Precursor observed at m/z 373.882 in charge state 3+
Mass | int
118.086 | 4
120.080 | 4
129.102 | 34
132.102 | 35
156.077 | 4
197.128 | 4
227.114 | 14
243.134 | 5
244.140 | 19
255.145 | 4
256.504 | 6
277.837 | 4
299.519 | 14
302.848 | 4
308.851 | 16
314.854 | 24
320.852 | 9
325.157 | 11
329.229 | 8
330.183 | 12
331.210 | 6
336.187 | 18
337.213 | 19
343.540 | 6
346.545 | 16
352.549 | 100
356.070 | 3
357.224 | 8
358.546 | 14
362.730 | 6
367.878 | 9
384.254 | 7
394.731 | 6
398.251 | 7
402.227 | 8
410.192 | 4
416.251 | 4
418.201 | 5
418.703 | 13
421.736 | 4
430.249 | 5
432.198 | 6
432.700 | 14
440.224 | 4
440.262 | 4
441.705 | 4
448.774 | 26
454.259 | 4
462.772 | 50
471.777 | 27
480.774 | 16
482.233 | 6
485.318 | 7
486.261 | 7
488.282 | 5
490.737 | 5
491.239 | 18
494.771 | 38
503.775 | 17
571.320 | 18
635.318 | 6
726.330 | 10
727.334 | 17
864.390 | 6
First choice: SRLKM(ox)RAEL
Confidence: 0.99
PTMs: oxidation on M5 | Share of listed intensity explained: 36% | Protein match: Cytoplasmic dynein 1 heavy chain 1 (DYNC1H1, Q14204) | Protein's organism: Homo sapiens | Order not fixed by the main ion series: S1-R2
Ions assigned: prec-CH4SO(3+) (352.549) | b8(2+) (494.771) | y1 (132.102) | b2 (244.140) | y5-CH4SO (571.320) | b2-NH3 (227.114) | prec-H2O(3+) (367.878) | b3 (357.224) | a3 (329.229) | b8-NH3(2+) (486.261) | b4 (485.318) | y5 (635.318) | b6(2+) (394.731) | y2-H2O (243.134) | b7(2+) (430.249) | y4 (488.282) | b7-NH3(2+) (421.736)

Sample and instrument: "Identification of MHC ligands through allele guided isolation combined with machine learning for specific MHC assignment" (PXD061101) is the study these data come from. Sample: Homo sapiens. Sample details: strain: LP-1; material: cell line MHC class I immunopeptides; extract: 50% acetonitrile C18 elution. The peptides under study were measured in the absence of a protease digestion step. Fragmentation was carried out by HCD, with Q Exactive as the instrument.